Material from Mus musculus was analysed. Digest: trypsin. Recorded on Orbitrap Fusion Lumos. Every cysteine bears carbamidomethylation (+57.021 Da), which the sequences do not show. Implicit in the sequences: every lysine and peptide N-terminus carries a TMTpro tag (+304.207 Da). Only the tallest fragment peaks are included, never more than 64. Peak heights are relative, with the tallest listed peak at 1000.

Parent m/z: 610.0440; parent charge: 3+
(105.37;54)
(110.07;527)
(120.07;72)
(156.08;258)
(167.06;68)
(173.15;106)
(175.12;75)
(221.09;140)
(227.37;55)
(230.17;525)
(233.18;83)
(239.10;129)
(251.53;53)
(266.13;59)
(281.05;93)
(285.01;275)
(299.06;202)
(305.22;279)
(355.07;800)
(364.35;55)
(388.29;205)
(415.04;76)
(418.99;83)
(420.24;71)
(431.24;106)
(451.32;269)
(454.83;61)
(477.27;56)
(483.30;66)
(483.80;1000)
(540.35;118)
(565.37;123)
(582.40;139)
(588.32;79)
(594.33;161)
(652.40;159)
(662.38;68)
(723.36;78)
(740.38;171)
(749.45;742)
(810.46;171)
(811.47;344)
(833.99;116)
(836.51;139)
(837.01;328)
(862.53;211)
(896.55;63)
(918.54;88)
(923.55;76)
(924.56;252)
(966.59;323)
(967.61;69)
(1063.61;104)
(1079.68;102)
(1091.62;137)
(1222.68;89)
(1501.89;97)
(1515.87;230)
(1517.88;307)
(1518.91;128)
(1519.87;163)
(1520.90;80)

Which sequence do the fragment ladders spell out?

The neutral mass calculated from the precursor m/z 610.0440 and charge 3+ is 1827.110 Da.

From a start of water plus a proton (19.018), the y ions read from the C-terminal end:
y1 451.32: +432.30 = K(+304.21)
y2 565.37: +114.05 = N
y3 652.40: +87.03 = S
y4 749.45: +97.05 = P
y5 862.53: +113.08 = L/I
y? 1091.62: +229.09 = a gap consistent with Q + T
From the final y ion to the full peptide (MH+): 736.50 = K(+304.21) with the terminal +304.21

b fragments, read from the N-terminus, starting with one proton (1.007):
b? 966.59: +965.58 = an open gap
b? 1079.68: +113.09 = L/I

So far the sequence reads K[229.09 Da]LPSNK, with masses in place of the unread parts. L stands for leucine or isoleucine, which have the same mass.

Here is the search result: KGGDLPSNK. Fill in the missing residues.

GGD accounts for the 229.09 gap (calc. 229.070).
The whole peptide comes to 1827.104 Da, against 1827.110 measured.

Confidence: 0.99
Ion assignments:
| m/z | ion |
|---|---|
| 451.32 | y1 |
| 565.37 | y2 |
| 652.40 | y3 |
| 749.45 | y4 |
| 862.53 | y5 |
| 1091.62 | y8 |
| 966.59 | b4 |
| 483.80 | b4^2 |
| 1079.68 | b5 |
| 540.35 | b5^2 |
| 305.22 | intact tag |